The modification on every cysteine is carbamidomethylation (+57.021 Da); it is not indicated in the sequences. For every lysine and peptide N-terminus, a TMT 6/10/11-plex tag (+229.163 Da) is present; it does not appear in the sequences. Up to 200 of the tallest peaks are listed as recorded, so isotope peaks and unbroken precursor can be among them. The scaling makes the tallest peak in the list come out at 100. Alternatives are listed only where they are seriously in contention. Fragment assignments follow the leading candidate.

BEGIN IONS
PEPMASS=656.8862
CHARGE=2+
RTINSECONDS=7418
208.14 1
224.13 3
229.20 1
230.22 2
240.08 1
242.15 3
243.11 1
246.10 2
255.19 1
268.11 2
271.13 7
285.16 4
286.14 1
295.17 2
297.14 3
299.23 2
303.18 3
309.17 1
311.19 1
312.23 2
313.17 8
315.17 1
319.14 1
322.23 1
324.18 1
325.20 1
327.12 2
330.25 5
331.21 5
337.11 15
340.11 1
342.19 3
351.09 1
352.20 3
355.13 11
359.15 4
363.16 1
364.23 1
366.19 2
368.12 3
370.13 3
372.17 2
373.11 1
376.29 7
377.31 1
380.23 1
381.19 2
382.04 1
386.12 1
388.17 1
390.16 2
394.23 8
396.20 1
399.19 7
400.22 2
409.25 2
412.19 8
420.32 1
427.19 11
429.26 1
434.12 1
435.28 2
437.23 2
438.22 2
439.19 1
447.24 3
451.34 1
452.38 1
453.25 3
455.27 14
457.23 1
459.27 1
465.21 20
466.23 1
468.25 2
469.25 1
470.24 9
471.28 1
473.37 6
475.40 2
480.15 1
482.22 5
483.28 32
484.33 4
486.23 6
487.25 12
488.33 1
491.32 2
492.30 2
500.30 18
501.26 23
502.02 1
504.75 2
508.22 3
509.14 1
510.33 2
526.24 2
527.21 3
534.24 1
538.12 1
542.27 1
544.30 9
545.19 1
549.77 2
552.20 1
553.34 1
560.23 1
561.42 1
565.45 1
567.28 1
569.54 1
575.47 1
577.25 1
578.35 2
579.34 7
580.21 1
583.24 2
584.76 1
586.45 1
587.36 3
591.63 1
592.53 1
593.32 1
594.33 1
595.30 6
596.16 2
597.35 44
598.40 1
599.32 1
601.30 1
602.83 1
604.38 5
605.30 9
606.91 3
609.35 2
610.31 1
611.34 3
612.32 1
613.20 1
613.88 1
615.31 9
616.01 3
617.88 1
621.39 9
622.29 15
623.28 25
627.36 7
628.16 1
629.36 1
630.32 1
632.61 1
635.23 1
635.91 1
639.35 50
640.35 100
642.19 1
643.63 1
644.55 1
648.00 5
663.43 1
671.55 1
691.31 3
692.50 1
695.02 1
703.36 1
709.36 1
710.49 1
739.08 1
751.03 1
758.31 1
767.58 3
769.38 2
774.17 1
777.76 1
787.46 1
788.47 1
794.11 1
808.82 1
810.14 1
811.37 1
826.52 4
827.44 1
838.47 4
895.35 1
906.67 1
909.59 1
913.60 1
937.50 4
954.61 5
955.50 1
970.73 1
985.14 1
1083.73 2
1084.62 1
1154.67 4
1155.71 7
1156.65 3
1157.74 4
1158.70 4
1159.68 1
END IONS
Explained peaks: y3 at 622.29 | b2 at 487.25 | b3 at 544.30 | y3-NH3 at 605.30 | b2-NH3 at 470.24 | y1 at 376.29 | y6 at 954.61 | y3-H2O at 604.38 | b5 at 838.47 | y5 at 826.52 | b3-NH3 at 527.21 | b4 at 691.31 | y4 at 769.38 | b3 isotope at 545.19 | y6 isotope at 955.50 | b2-NH3 isotope at 471.28 | b4 isotope at 692.50 | b2 isotope at 488.33 | y5 isotope at 827.44 | y1 isotope at 377.31
Best match: EQGFFVK - probable
Error: -1.1 ppm; Share of listed intensity explained: 12%; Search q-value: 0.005; Measured neutral mass: 1311.758 Da

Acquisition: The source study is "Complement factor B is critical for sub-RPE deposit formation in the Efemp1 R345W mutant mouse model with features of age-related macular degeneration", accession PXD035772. Species of origin: Mus musculus. Digest: trypsin. Instrument: Orbitrap Fusion Lumos, CID. Expect fragment mass errors of up to 0.5 m/z.